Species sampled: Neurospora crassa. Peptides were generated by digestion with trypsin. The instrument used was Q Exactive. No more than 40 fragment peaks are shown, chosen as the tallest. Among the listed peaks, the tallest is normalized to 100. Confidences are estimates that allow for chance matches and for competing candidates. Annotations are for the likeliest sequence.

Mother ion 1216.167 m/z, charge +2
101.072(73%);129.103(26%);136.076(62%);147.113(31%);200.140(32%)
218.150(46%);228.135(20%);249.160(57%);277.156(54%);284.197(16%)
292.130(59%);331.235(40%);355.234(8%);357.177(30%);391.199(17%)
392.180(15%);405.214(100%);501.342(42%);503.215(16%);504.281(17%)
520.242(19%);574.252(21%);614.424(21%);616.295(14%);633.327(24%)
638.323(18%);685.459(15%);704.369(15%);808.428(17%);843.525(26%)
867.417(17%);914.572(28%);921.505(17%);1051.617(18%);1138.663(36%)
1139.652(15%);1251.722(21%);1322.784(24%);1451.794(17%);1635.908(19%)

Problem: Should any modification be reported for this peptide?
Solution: Modifications to report: none.

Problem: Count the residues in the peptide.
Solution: Residue count: 23.

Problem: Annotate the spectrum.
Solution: immonium Q = 101.072; y1-H2O = 129.103; immonium Y = 136.076; y1 = 147.113; y2-H2O = 200.140; y2 = 218.150; internal QV = 228.135; a2 = 249.160; b2 = 277.156; internal IGI = 284.197; internal YQ = 292.130; y3 = 331.235; internal AIGI = 355.234; internal QVE = 357.177; internal YQV = 391.199; internal VEY = 392.180; b3 = 405.214; y5 = 501.342; b4 = 504.281; internal YQVE = 520.242; y6 = 614.424; b5-NH3 = 616.295; b5 = 633.327; y7 = 685.459; y9 = 843.525; b7 = 867.417; y10 = 914.572; y11 = 1051.617; y12 = 1138.663; y13 = 1251.722; y14 = 1322.784; y15 = 1451.794

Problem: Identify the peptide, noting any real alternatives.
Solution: {"LYQVEYALEAISHAGTAIGILAK": "99%"}

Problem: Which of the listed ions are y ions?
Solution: y1, y2, y3, y5, y6, y7, y9, y10, y11, y12, y13, y14 and y15.

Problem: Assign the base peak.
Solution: At m/z 405.214: b3, corresponding to the first 3 residues (LYQ), charge 1+.